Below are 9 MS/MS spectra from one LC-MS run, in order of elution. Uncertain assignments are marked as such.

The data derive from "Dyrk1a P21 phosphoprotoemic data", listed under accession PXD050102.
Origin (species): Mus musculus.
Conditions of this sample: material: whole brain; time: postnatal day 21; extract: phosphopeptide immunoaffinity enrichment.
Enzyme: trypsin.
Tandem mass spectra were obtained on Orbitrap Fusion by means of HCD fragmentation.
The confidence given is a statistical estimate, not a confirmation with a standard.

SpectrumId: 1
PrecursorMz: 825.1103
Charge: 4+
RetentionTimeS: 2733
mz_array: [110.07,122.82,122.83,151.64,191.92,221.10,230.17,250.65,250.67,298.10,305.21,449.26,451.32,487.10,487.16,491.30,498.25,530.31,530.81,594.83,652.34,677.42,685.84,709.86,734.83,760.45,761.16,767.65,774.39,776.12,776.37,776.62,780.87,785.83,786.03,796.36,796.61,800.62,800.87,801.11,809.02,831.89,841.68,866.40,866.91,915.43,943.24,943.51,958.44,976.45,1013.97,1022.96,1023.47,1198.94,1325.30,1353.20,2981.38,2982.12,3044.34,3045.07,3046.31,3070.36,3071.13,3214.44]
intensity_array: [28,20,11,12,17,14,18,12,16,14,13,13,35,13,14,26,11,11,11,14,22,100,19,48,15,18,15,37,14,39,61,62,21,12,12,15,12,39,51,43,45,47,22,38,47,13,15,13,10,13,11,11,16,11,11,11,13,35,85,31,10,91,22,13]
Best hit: [TMTpro]-RPSTAIEEDDEDS[Phospho]PSEC[Carbamidomethyl]HT[Phospho]PEK[TMTpro]
Assignment confidence: very likely
Other candidates: [TMTpro]-PRSTAIEEDDEDS[Phospho]PSEC[Carbamidomethyl]HT[Phospho]PEK[TMTpro] [long shot]
Two adjacent residues could be the other way round.
Chemical formula: C117[13C]14H209N31[15N]4O57P2S; Calculated monoisotopic mass: 3296.4079 Da; Share of listed intensity explained: 42%; Protein match: Apoptosis-resistant E3 ubiquitin protein ligase 1 (Arel1, Q8CHG5)
Interpreted peaks, taking the likeliest candidate: 110.07: H immonium; 305.21: intact tag; 449.26: y5-H3PO4 2+; 451.32: y1; 498.25: y5 2+; 530.31: b7 2+; 530.81: b7 2+ M+1; 594.83: b8 2+; 652.34: b9 2+; 677.42: y3; 685.84: y9-H3PO4 2+; 709.86: b10 2+; 734.83: y9 2+; 760.45: y4-H3PO4; 774.39: b11 2+; 800.62: precursor-H3PO4 4+; 800.87: precursor-H3PO4 4+ M+1; 801.11: precursor-H3PO4 4+ M+2; 831.89: b12 2+; 866.40: b13-H3PO4 2+; 866.91: b13-H3PO4 2+ M+1; 958.44: b15-H3PO4 2+; 1022.96: b16-H3PO4 2+; 1023.47: b16-H3PO4 2+ M+1

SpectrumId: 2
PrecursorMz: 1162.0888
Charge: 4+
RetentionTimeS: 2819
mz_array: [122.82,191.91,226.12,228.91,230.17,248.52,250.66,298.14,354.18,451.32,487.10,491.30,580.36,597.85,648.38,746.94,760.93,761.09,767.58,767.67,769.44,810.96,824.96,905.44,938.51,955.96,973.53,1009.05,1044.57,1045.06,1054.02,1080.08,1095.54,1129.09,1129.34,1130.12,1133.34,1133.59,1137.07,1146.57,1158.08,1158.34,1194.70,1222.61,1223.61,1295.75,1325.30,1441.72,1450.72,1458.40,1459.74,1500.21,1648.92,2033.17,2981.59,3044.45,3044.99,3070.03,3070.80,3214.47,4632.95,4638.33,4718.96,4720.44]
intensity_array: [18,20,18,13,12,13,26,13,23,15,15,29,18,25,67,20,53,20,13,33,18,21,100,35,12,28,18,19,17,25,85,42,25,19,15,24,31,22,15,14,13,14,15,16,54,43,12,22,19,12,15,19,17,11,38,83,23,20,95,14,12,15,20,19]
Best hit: [TMTpro]-K[TMTpro]AQEETPQQPEAAAAVTTPVTPAGHS[Phospho]HPETNSNEK[TMTpro]
Assignment confidence: long shot
Other candidates: [TMTpro]-K[TMTpro]AQEETPQQPEAAAAVTT[Phospho]PVTPAGHSHPETNSNEK[TMTpro] [long shot]; [TMTpro]-K[TMTpro]AQEETPQQPEAAAAVTTPVT[Phospho]PAGHSHPETNSNEK[TMTpro] [long shot]; [TMTpro]-K[TMTpro]AQEETPQQPEAAAAVT[Phospho]TPVTPAGHSHPETNSNEK[TMTpro] [long shot]
The site of the modification is ambiguous.
Protein match: Band 4.1-like protein 1 (Epb41l1, Q9Z2H5)
Interpreted peaks, taking the likeliest candidate: 226.12: int. PAG; 298.14: int. PEA; 354.18: int. PQQ; 451.32: y1; 580.36: y2; 597.85: b5 2+; 648.38: b6 2+; 760.93: b8 2+; 824.96: b9 2+; 973.53: b12 2+; 1009.05: b13 2+; 1044.57: b14 2+; 1080.08: b15 2+; 1194.70: b5; 1222.61: y8; 1295.75: b6; 1648.92: b9

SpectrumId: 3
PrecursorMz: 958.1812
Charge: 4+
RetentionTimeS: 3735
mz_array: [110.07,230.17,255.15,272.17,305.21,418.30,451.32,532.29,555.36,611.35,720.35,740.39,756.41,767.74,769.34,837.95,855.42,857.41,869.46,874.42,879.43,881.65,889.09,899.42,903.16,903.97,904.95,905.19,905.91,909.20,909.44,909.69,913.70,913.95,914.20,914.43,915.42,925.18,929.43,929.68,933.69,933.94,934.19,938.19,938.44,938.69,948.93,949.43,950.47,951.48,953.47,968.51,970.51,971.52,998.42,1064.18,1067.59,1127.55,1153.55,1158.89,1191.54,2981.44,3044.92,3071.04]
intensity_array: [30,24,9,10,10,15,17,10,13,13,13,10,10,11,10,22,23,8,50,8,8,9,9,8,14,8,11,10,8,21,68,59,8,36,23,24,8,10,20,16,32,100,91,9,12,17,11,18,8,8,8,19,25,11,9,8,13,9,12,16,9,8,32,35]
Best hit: [TMTpro]-LHHYDERS[Phospho]DGESDS[Phospho]PEK[TMTpro]EAEFAPYPR
Assignment confidence: very likely
Other candidates: none close
Chemical formula: C148[13C]14H241N39[15N]4O60P2; Calculated monoisotopic mass: 3828.6955 Da; Share of listed intensity explained: 38%; Protein match: Amyloid-beta A4 precursor protein-binding family A member 1 (Apba1, B2RUJ5)
Interpreted peaks: 110.07: H immonium; 255.15: y2-NH3; 272.17: y2; 305.21: intact tag; 418.30: b1; 532.29: y4; 555.36: b2; 720.35: b9-H3PO4 2+; 756.41: y10 2+; 769.34: b9 2+; 869.46: y12 2+; 879.43: y7; 903.97: y13-H3PO4 2+; 933.69: precursor-H3PO4 4+; 933.94: precursor-H3PO4 4+ M+1; 934.19: precursor-H3PO4 4+ M+2; 950.47: y8; 951.48: y8 M+1; 970.51: b5

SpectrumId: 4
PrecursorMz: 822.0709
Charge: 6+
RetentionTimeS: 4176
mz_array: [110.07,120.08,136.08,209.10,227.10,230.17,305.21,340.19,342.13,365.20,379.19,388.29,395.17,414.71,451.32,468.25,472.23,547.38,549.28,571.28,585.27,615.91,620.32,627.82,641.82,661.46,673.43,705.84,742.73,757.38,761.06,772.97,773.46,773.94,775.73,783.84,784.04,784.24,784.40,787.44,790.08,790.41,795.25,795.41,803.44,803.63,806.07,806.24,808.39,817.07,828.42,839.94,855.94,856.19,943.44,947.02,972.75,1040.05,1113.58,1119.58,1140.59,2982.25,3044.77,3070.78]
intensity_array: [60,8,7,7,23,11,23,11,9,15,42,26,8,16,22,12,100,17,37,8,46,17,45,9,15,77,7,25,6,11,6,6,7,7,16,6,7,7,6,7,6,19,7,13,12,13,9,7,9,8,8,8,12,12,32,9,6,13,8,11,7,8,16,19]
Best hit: [TMTpro]-EDAHADPEIQPM[Oxidation]K[TMTpro]EDDGTFGEYS[Phospho]DAEDHK[TMTpro]PLK[TMTpro]
Assignment confidence: very likely
Other candidates: none close
Chemical formula: C186[13C]28H329N44[15N]8O75PS; Calculated monoisotopic mass: 4926.3689 Da; Share of listed intensity explained: 68%; Protein match: Neuronal cell adhesion molecule (Nrcam, Q810U4)
Interpreted peaks: 110.07: H immonium; 120.08: F immonium; 136.08: Y immonium; 209.10: int. AH; 227.10: int. PE; 305.21: intact tag; 340.19: int. PEI; 342.13: int. DPE; 379.19: b4 2+; 395.17: int. DAHA; 414.71: b5 2+; 451.32: y1; 468.25: int. PEIQ; 472.23: b6 2+; 547.38: y4 2+; 549.28: b2; 585.27: b8 2+; 615.91: y5 2+; 620.32: b3; 641.82: b9 2+; 661.46: y3; 673.43: y6 2+; 705.84: b10 2+; 757.38: b4; 773.46: y8 2+; 828.42: b5; 943.44: b6; 947.02: y11-H3PO4 2+; 1040.05: y13-H3PO4 2+; 1113.58: y14-H3PO4 2+

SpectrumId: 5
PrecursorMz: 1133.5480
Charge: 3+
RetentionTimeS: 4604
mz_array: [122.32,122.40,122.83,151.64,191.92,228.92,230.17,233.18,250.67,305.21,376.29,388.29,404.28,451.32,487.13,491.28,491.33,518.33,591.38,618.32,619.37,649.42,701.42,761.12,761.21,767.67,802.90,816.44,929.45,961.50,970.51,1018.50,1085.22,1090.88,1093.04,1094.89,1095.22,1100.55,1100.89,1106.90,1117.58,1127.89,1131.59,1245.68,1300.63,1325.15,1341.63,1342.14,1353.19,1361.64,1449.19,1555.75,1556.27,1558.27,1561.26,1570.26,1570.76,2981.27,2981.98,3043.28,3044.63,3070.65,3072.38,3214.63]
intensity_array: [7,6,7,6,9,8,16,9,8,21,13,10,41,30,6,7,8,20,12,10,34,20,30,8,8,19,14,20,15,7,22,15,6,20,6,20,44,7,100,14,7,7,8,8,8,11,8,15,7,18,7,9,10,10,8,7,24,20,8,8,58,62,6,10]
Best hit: [TMTpro]-VNTPGSQEEDSRPSS[Phospho]AQLLSDDSYK[TMTpro]
Assignment confidence: likely
Other candidates: [TMTpro]-VNTPGSQEEDSRPS[Phospho]SAQLLSDDSYK[TMTpro] [long shot]
The site of the modification is ambiguous.
Protein match: 480-kDa ankyrinG (Ank3, W6PPR4)
Interpreted peaks, taking the likeliest candidate: 305.21: intact tag; 376.29: a1; 404.28: b1; 451.32: y1; 518.33: b2; 591.38: a3; 619.37: b3; 701.42: y3; 802.90: b12 2+; 816.44: y4; 929.45: b15-H3PO4 2+; 970.51: y15-H3PO4 2+; 1018.50: y6; 1100.55: b8-NH3; 1100.89: precursor-H3PO4 3+; 1117.58: b8; 1131.59: y7; 1300.63: b22-H3PO4 2+; 1361.64: b10; 1449.19: y24-H3PO4 2+

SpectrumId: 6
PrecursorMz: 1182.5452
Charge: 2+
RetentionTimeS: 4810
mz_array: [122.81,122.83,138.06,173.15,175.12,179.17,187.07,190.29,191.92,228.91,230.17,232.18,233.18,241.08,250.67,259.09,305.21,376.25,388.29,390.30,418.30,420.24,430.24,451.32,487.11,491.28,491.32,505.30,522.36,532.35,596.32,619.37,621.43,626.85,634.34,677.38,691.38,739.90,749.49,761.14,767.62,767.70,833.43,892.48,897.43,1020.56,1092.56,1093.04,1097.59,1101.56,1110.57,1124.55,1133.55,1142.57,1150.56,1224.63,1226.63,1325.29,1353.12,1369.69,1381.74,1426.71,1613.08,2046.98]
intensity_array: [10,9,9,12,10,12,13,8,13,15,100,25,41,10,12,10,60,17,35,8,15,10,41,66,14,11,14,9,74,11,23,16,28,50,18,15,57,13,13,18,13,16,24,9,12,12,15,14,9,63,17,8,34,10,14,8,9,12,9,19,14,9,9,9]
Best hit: [TMTpro]-INSVSSQFSDGPM[Oxidation]PS[Phospho]PSAR
Assignment confidence: near certain
Other candidates: none close
Chemical formula: C90[13C]7H156N25[15N]2O37PS; Calculated monoisotopic mass: 2363.0789 Da; Share of listed intensity explained: 21%; Protein match: Receptor-type tyrosine-protein phosphatase N2 (Ptprn2, P80560)
Interpreted peaks: 175.12: y1; 305.21: intact tag; 390.30: a1; 418.30: b1; 430.24: y4; 532.35: b2; 596.32: y6-H3PO4; 619.37: b3; 897.43: y9-H3PO4; 1020.56: b7; 1133.55: precursor-H3PO4 2+; 1369.69: b10; 1426.71: b11

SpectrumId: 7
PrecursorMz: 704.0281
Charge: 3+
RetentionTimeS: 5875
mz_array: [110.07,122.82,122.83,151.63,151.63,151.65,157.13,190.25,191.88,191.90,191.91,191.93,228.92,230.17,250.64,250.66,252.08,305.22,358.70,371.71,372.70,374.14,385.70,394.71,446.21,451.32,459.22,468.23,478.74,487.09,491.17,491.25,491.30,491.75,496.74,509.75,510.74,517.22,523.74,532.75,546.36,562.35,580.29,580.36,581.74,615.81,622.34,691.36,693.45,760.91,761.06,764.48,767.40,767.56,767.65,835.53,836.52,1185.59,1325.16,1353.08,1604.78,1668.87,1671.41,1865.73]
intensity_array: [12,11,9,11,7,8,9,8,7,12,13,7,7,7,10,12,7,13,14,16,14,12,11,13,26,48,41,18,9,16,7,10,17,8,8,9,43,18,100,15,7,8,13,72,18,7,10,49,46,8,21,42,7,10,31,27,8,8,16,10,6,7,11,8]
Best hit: [TMTpro]-DTTS[Phospho]PM[Oxidation]ELAALEK[TMTpro]
Assignment confidence: near certain
Other candidates: none close
Chemical formula: C75[13C]14H151N16[15N]4O33PS; Calculated monoisotopic mass: 2109.0562 Da; Share of listed intensity explained: 30%; Protein match: Phosphofurin acidic cluster sorting protein 1 (Pacs1, Q8K212)
Interpreted peaks: 305.22: intact tag; 374.14: int. PM[Oxidation]E; 451.32: y1; 562.35: y2-H2O; 580.36: y2; 622.34: b3; 691.36: b4-H3PO4; 693.45: y3; 764.48: y4; 835.53: y5

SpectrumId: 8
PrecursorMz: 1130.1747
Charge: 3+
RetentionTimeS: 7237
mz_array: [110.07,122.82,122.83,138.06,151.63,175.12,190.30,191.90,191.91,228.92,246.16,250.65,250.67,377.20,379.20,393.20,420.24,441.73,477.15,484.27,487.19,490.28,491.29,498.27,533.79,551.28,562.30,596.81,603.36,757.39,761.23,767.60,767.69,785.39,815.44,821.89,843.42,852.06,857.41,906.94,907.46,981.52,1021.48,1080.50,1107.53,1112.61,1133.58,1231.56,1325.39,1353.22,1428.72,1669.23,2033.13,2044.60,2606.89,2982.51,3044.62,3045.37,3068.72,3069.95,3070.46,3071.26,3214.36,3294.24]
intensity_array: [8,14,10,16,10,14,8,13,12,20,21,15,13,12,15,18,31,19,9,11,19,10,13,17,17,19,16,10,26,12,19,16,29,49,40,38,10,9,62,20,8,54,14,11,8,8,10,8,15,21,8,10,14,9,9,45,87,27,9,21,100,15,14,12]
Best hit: [TMTpro]-DMPHPLAGSSSEEAVGGDST[Phospho]PS[Phospho]PDLLMAR
Assignment confidence: likely
Other candidates: [TMTpro]-DMPHPLAGSSSEEAVGGDS[Phospho]TPS[Phospho]PDLLMAR [long shot]
The site of the modification is ambiguous.
Protein match: Sorting nexin-30 (Snx30, Q8CE50)
Interpreted peaks, taking the likeliest candidate: 110.07: H immonium; 175.12: y1; 246.16: y2; 377.20: y3; 393.20: b4 2+; 420.24: b1; 441.73: b5 2+; 490.28: y4; 498.27: b6 2+; 533.79: b7 2+; 551.28: b2; 562.30: b8 2+; 596.81: b9-H2O 2+; 603.36: y5; 785.39: b4; 815.44: y7; 821.89: b13 2+; 857.41: b14 2+; 906.94: b15 2+; 981.52: y9-H3PO4; 1021.48: b18 2+; 3045.37: b27-H3PO4; 3214.36: b28

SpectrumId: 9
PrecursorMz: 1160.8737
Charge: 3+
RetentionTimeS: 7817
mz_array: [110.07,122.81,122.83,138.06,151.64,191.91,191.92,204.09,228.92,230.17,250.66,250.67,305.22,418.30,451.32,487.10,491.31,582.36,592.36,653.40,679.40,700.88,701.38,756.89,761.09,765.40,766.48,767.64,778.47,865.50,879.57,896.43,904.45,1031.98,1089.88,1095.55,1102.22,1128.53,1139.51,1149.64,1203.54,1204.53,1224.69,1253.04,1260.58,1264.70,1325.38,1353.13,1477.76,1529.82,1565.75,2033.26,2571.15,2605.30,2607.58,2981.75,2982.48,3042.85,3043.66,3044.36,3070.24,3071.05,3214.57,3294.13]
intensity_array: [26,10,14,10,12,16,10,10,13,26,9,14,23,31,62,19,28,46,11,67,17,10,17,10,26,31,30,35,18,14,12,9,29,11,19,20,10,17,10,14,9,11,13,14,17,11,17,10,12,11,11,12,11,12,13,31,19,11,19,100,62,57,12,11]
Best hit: [TMTpro]-LSSSVSLGNNHEYDS[Phospho]S[Phospho]DTDEIIAMK[TMTpro]
Assignment confidence: very likely
Other candidates: none close
Chemical formula: C128[13C]14H230N32[15N]4O58P2S; Calculated monoisotopic mass: 3479.5702 Da; Share of listed intensity explained: 35%; Protein match: Nucleolar protein 8 (Nol8, Q3UHX0)
Interpreted peaks: 110.07: H immonium; 305.22: intact tag; 418.30: b1; 451.32: y1; 582.36: y2; 592.36: b3; 653.40: y3; 679.40: b4; 700.88: b11 2+; 756.89: b12-NH3 2+; 765.40: b12 2+; 766.48: y4; 778.47: b5; 865.50: b6; 879.57: y5; 904.45: b14 2+; 1149.64: b9; 1224.69: y8